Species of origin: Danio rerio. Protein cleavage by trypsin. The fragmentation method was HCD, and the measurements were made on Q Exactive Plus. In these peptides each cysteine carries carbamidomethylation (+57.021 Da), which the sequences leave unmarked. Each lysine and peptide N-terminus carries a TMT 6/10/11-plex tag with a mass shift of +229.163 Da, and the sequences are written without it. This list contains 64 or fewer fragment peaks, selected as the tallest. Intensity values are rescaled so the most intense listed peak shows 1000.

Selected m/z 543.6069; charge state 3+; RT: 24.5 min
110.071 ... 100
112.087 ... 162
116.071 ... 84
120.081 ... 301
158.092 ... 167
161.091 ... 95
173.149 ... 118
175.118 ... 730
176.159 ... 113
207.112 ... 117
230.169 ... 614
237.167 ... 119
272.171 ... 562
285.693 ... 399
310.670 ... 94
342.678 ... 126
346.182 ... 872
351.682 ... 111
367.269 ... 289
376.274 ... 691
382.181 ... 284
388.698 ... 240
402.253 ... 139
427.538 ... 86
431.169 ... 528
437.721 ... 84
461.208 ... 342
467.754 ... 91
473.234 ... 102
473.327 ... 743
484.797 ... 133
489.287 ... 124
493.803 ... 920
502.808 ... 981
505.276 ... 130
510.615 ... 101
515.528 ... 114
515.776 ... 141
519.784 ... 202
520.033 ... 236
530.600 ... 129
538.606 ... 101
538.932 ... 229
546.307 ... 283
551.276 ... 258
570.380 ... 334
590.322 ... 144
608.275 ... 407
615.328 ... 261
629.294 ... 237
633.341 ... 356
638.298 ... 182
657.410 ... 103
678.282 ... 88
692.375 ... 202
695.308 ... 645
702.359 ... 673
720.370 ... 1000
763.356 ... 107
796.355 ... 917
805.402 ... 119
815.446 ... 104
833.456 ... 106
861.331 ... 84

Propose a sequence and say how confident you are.
TASGSSITSFDGNR
Estimated probability: 99%
Lower-ranked matches: none in contention

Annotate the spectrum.
imm R-NH3 112.087
imm F 120.081
y(1)-NH3 158.092
y(1) 175.118
whole tag 230.169
y(3) 346.182
b(2) 402.253
y(4) 461.208
b(3) 489.287
b(4) 546.307
y(5) 608.275
b(5)-H2O 615.328
b(5) 633.341
y(6)-NH3 678.282
a(6) 692.375
y(6) 695.308
b(6)-H2O 702.359
b(6) 720.370
y(7) 796.355
b(7)-H2O 815.446
b(7) 833.456

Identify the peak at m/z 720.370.
Assignment for m/z 720.370: b(6), i.e. the first 6 residues (TASGSS), charge 1+.

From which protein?
Protein NDRG1a isoform X1 (ndrg1a, A0AC58HZ95), residues 327 to 340.

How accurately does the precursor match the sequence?
The mass error is -1.0 ppm, as the calculated m/z is 543.6074.